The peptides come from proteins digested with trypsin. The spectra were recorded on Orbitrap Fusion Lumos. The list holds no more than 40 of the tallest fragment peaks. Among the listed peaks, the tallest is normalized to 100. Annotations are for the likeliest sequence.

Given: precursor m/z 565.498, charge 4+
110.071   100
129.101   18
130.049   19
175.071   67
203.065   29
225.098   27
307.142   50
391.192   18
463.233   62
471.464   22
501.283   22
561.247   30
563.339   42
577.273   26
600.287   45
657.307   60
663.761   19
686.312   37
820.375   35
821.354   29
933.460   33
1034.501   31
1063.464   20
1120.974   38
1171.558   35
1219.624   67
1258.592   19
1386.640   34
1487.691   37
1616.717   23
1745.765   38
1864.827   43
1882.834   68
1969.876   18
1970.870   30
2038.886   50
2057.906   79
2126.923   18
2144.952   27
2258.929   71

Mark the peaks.
ion	m/z
y2 +C[Carbamidomethyl]K	307.142
y4 +GV	463.233
y5 +H	600.287
y6 +G	657.307
y7 +Y	820.375
y8 +L	933.460
y9 +T	1034.501
y10 +H	1171.558
y10^3	391.192
y11 +S	1258.592
y13 +GA	1386.640
y14 +T	1487.691
y15 +E	1616.717
y16 +E	1745.765
y17 +H	1882.834
y18 +S	1969.876
y19^3 +S	686.312
b2 +DS	203.065
b13^2	663.761
y1-18	129.101
y10-18^2	577.273
y17-18	1864.827
y19-18	2038.886
y20-17	2126.923
y20-18^2	1063.464
b16-18^2	821.354
a2	175.071
prec-17^4	561.247
SH internal	225.098
immonium H	110.071
y18 isotope	1970.870

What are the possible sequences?
DSSSHEETGASHTLYGHGVC[Carbamidomethyl]K
Conf.: very strong, 99%
Also possible: none

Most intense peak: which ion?
Ion: immonium H. m/z: 110.071. Corresponds to the immonium ion of histidine.